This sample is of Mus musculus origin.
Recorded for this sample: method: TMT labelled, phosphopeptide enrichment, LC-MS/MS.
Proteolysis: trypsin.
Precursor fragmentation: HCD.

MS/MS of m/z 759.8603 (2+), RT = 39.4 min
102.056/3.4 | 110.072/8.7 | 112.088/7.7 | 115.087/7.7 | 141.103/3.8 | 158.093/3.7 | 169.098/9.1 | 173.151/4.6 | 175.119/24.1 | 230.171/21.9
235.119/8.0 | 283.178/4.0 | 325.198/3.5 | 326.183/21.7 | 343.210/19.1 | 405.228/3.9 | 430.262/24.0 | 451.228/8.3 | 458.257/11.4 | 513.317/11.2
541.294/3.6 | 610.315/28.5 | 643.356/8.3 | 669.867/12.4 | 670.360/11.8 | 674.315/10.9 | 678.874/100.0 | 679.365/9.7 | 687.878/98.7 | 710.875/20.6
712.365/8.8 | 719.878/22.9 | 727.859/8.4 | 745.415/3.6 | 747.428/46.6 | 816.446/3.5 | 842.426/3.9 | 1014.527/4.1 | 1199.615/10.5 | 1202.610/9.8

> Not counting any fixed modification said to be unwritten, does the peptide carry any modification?
Yes; a TMT 6/10/11-plex tag on the N-terminus, oxidation on M3 and phosphorylation on S4.

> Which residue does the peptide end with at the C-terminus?
Arginine, i.e. R.

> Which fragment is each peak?
110.072  immonium H
112.088  immonium R-NH3
158.093  y1-NH3
175.119  y1
230.171  cleaved tag
325.198  y3-H2O
326.183  y3-NH3
343.210  y3
405.228  internal-PHGI
430.262  a2
458.257  b2
513.317  y5
541.294  b3-CH4SO
674.315  b4-H3PO4
710.875  parent-H3PO4 2+
727.859  parent-CH4SO 2+
747.428  y7
816.446  y8-H3PO4

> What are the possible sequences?
(tmt)-NNM(ox)S(ph)PHGIPAR (0.99)

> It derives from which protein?
Metastasis-associated protein MTA1 (Mta1, Q8K4B0), residues 446 to 456.

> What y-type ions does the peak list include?
y1, y3, y5 and y7.